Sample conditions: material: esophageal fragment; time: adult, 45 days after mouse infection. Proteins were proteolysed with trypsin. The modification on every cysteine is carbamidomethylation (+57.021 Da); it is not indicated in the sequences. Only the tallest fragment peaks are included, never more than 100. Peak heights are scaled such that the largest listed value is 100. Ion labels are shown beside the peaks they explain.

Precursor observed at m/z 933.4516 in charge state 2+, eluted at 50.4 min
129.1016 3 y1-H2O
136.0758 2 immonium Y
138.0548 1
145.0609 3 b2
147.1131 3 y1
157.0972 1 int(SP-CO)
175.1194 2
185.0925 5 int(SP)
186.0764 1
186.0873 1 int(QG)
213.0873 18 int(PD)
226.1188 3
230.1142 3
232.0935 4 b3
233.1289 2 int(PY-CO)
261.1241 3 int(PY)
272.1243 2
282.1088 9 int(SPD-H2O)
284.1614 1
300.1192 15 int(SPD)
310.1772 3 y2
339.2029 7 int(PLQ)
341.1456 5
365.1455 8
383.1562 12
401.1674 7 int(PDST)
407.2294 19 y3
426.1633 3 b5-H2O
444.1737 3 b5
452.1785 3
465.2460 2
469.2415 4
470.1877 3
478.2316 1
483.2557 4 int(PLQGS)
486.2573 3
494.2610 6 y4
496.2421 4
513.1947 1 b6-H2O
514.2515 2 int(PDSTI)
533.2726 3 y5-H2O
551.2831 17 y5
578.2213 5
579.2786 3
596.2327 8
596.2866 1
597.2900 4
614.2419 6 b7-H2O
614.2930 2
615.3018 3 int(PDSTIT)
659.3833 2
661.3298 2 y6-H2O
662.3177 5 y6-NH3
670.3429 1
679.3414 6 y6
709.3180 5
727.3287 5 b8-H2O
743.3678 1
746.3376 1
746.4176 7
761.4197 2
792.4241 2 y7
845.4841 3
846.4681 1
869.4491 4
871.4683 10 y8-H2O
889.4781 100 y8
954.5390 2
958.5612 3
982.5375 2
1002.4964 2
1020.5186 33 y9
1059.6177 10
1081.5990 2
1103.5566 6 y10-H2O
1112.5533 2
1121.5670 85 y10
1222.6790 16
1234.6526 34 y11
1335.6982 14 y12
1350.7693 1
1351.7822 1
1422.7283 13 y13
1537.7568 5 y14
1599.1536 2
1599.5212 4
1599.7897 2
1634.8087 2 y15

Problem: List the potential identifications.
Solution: SGSPDSTITMPLQGSPYK [0.99]

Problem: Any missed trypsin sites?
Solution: There are none.

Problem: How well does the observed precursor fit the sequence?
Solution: The expected m/z is 933.4511, making the error +0.5 ppm.

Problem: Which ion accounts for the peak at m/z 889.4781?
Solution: The ion y8 accounts for m/z 889.4781: the last 8 residues (PLQGSPYK), charge 1+.

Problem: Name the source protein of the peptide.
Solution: Filamin-related (A0A5K4F659), residues 1879 to 1896 (other genes whose proteins hold it: 2).